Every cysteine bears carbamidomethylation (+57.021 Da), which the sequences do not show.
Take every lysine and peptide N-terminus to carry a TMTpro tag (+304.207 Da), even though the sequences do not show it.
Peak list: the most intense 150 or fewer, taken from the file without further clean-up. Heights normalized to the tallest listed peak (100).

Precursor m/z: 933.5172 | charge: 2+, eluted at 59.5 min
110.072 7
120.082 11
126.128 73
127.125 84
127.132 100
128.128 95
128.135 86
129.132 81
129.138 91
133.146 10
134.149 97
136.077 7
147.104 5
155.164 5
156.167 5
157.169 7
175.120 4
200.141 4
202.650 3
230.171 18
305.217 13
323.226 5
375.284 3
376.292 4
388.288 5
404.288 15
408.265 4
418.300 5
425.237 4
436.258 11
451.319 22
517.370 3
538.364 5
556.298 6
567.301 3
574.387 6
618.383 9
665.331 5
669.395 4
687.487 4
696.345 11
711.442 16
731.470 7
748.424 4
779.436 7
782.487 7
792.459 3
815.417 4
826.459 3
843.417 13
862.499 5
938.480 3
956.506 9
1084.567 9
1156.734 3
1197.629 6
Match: MMEFLQLMSK
Confidence: confident, 99%
Calculated monoisotopic mass: 1865.0110 Da; Error: +4.7 ppm; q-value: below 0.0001; Residues the ladder does not order: none
What each peak is:
m/z 451.32: y1 +K
m/z 538.36: y2 +S
m/z 669.40: y3 +M
m/z 782.49: y4 +L
m/z 436.26: b1 +M
m/z 567.30: b2 +M
m/z 696.35: b3 +E
m/z 843.42: b4 +F
m/z 956.51: b5 +L
m/z 1084.57: b6 +Q
m/z 1197.63: b7 +L
m/z 938.48: b5-H2O
m/z 408.27: a1
m/z 815.42: a4
m/z 120.08: imm F
m/z 305.22: intact tag
m/z 126.13: tag reporter
m/z 127.13: tag reporter
m/z 127.13: tag reporter
m/z 128.13: tag reporter
m/z 128.14: tag reporter
m/z 129.13: tag reporter
m/z 129.14: tag reporter
m/z 133.15: tag reporter
m/z 134.15: tag reporter

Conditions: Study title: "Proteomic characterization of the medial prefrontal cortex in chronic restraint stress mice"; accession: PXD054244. Organism of origin: Mus musculus. Sample details: material: medial prefrontal cortex. The digesting enzyme was trypsin. Tandem mass spectra were obtained on Orbitrap Fusion Lumos.